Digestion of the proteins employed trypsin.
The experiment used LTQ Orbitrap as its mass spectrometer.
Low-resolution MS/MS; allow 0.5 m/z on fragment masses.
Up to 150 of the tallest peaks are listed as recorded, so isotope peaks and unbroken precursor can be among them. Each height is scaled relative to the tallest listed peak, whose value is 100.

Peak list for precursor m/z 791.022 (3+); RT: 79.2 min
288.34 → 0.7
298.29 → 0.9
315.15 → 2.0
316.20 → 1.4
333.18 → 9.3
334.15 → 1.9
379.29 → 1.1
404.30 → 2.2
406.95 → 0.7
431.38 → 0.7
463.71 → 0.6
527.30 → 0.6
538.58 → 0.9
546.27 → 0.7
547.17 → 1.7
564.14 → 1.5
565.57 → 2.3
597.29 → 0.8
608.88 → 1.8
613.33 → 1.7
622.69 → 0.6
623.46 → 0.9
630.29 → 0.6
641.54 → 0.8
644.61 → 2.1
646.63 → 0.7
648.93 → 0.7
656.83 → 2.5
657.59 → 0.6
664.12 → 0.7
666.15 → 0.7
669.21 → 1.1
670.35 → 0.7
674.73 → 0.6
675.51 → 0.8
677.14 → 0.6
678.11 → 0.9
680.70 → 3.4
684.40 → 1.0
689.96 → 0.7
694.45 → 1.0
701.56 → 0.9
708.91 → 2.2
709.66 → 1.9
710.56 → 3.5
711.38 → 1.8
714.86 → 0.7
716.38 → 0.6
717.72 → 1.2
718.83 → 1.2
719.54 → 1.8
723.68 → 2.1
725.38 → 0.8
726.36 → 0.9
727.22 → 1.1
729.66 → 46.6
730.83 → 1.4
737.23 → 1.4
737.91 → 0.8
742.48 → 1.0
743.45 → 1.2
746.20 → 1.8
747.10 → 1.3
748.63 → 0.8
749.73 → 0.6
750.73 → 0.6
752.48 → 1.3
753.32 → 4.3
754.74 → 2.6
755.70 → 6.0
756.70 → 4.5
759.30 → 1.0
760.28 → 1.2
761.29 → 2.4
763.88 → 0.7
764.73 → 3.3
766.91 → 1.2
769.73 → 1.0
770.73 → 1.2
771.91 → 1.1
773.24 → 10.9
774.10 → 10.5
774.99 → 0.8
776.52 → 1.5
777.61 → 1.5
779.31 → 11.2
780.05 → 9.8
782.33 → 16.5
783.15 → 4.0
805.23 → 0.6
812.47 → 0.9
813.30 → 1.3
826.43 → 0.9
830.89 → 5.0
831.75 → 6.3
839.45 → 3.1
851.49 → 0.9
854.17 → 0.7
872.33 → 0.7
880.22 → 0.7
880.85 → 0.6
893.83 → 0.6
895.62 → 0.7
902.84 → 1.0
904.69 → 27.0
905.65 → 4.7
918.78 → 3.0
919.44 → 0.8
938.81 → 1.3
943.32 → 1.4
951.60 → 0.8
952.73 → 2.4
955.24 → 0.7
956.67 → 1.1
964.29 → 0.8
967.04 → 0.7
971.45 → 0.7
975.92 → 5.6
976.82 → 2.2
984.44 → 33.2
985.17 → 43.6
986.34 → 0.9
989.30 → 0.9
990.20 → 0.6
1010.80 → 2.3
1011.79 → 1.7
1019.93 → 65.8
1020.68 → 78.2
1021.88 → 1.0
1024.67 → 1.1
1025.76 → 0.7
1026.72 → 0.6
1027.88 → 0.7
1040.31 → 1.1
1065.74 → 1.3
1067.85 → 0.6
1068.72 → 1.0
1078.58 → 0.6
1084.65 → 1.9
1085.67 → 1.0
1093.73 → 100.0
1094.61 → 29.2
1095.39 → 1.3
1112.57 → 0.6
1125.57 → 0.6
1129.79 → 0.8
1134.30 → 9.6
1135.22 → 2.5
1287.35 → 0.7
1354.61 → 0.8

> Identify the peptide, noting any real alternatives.
1. NAFAC[+57.0215]FDEEASGFIHEDHLR[+6.0201], 99%

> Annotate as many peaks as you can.
* 333.18 = b3
* 404.30 = b4
* 565.57 = y9²⁺
* 644.61 = y11²⁺
* 656.83 = y16³⁺
* 708.91 = y12²⁺
* 729.66 = y18³⁺
* 753.32 = y19³⁺
* 773.24 = y13²⁺
* 780.05 = b14²⁺
* 830.89 = y14²⁺
* 904.69 = y15²⁺ or b16-H2O²⁺
* 984.44 = y16²⁺
* 1019.93 = y17²⁺
* 1093.73 = y18²⁺

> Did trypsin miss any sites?
No missed cleavages.

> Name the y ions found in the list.
y9, y11, y12, y13, y14, y16, y17, y18 and y19.

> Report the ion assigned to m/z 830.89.
The peak at m/z 830.89 comes from y14²⁺, that is, the last 14 residues (DEEASGFIHEDHLR), charge 2+.

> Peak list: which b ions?
b3, b4 and b14.